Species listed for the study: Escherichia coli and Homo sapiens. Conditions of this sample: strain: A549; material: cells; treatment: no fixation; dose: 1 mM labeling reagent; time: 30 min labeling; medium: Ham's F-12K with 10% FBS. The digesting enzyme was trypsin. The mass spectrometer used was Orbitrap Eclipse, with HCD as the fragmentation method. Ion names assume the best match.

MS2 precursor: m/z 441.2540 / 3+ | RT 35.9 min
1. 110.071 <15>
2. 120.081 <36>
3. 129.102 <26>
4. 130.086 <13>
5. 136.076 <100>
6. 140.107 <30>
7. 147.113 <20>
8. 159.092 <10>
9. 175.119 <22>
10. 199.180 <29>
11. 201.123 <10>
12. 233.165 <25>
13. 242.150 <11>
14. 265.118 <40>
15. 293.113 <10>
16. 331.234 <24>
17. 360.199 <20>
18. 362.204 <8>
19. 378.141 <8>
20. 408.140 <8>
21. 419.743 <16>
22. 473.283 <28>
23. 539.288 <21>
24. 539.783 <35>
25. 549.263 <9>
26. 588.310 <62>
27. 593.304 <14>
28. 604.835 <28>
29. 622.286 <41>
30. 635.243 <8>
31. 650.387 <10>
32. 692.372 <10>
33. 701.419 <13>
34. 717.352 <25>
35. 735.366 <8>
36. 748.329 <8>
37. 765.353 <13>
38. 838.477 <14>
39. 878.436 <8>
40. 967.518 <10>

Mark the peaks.
147.113 y1
331.234 y2
701.419 y5
838.477 y6
419.743 y6²⁺
967.518 y7
604.835 y9²⁺
878.436 b7
129.102 y1-H2O
130.086 y1-NH3
539.288 y8-H2O²⁺
539.783 y8-NH3²⁺
199.180 a2
110.071 immonium H

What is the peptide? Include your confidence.
* ILQEHEQIK(+56.03)K - 90%